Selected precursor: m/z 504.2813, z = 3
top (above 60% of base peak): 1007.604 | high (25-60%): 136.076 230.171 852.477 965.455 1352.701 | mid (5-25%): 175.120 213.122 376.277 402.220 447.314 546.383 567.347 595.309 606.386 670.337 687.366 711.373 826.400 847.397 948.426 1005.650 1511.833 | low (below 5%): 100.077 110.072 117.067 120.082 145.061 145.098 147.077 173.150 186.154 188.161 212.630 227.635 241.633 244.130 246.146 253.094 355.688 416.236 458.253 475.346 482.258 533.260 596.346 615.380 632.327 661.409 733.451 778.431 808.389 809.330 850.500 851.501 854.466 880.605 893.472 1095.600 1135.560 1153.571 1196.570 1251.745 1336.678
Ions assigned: 376.277 y1 +K(tmt), 447.314 y2 +A, 546.383 y3 +V, 661.409 y4 +D, 1095.600 y7 +RDY, 416.236 b2 +(tmt)-AD, 687.366 b4 +RD, 965.455 b6 +YD, 1135.560 b8 +VA, 670.337 b4-NH3, 948.426 b6-NH3, 136.076 immonium Y, 230.171 whole tag
Leading candidate: (tmt)-ADRDYDVAK(tmt) [0.99]
Mods: a TMT 6/10/11-plex tag on the N-terminus and a TMT 6/10/11-plex tag on K9; Molecular formula: C60[13C]8H109N15[15N]2O21; Calculated mass: 1509.8193 Da; Precursor mass error: +1.8 ppm; Bonds covered: 6 of 8; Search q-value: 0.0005; Precursor neutral mass: 1509.822 Da; Residues the ladder does not order: A1-D2, R3-D4

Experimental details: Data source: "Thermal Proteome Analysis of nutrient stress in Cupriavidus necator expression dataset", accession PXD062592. The sample derives from Cupriavidus necator H16. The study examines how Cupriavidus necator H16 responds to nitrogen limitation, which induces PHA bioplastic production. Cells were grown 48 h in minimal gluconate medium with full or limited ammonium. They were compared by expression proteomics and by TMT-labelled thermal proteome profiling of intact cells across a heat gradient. The sample was digested using trypsin. Run on Q Exactive. Note that fragments of known charge are reported as if singly charged.